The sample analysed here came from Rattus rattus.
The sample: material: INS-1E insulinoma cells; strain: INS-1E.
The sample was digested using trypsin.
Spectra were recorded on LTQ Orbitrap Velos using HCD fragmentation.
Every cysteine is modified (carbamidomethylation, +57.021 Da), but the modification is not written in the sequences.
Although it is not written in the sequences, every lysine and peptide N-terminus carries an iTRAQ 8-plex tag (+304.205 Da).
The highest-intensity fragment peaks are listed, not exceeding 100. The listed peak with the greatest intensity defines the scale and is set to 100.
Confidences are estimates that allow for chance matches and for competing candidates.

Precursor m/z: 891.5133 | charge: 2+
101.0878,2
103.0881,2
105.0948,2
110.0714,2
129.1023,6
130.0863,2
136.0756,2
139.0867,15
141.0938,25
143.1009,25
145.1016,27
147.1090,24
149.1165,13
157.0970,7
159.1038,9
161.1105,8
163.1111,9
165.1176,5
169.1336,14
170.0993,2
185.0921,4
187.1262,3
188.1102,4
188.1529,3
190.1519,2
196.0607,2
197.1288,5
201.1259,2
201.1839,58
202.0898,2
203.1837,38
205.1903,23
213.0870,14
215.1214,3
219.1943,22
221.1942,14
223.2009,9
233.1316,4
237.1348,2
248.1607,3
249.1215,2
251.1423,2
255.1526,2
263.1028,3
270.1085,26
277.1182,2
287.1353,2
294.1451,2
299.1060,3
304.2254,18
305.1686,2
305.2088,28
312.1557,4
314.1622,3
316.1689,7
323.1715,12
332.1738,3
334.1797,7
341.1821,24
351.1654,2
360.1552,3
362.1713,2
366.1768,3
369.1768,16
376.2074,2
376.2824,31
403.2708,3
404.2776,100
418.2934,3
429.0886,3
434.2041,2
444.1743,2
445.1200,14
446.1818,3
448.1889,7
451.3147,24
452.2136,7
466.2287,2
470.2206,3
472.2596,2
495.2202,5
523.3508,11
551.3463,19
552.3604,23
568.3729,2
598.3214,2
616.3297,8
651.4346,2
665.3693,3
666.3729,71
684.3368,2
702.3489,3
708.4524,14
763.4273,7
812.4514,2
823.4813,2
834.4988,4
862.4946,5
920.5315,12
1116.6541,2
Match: VFDPVPDGVTK (99%)
PTMs: only the fixed ones | Molecular formula: C68[13C]14H132N18[15N]2O23 | Intensity explained: 41% | Cleavages seen: 10 of 10 | Precursor neutral mass: 1781.012 Da
Peak assignments:
b1	404.28
b3	666.37
a1	376.28
intact tag	305.21
internal PDG	270.11
y1	451.31
y2	552.36
b2	551.35
internal VPDG	369.18
y4	708.45
y6	920.53
a2	523.35
b4	763.43
b5	862.49
internal DPV	312.16
a5	834.50
internal PDGVT	470.22
internal FDP	360.16
y8	1116.65
internal PVPDG	466.23
y3	651.43
y5	823.48